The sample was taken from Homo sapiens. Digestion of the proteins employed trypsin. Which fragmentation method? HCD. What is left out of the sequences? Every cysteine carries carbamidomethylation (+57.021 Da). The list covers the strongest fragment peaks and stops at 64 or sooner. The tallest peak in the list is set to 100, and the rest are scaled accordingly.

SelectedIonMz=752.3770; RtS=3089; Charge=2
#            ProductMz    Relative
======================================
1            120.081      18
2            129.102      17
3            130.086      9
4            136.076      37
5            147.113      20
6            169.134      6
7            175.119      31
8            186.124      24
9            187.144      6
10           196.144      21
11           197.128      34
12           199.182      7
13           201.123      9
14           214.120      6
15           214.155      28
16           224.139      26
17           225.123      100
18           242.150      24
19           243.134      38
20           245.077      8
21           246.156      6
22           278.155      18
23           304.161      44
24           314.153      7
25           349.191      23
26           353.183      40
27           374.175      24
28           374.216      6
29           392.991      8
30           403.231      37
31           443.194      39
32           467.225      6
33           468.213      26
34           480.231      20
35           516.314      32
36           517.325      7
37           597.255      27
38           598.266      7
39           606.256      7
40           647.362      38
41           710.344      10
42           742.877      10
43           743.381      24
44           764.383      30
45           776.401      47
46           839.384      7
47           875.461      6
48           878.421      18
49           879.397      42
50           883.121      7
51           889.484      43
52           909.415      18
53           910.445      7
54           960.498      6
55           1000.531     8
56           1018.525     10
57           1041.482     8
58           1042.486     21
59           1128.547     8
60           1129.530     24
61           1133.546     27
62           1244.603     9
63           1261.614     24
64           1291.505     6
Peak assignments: 175.119 is y(1) +R; 304.161 is y(2) +E; 403.231 is y(3) +V; 516.314 is y(4) +L; 647.362 is y(5) +M; 776.401 is y(6) +E; 889.484 is y(7) +L; 1018.525 is y(8) +E; 1133.546 is y(9) +D; 1261.614 is y(10) +Q; 242.150 is b(2) +QL; 1000.531 is y(8)-H2O; 1244.603 is y(10)-NH3; 224.139 is b(2)-H2O; 225.123 is b(2)-NH3; 353.183 is b(3)-NH3; 467.225 is b(4)-H2O; 468.213 is b(4)-NH3; 597.255 is b(5)-NH3; 710.344 is b(6)-NH3; 839.384 is b(7)-NH3; 214.155 is a(2); 742.877 is parent-H2O 2+; 243.134 is int EL; 245.077 is int DE; 374.175 is int LEM; 743.381 is parent-H2O 2+ isotope
Putative peptide: QLQDELEMLVER via the M+1 peak (90%)
Modifications: none
Formula: C63H107N17O23S
Theoretical neutral mass: 1501.7446 Da
Matched intensity: 57%
Cleavages seen: 10 of 11
Protein match: 26S proteasome non-ATPase regulatory subunit 2 (PSMD2, Q13200)
Protein positions: 51-62
Species: Homo sapiens
Observed mass: 1502.739 Da (M+1 peak)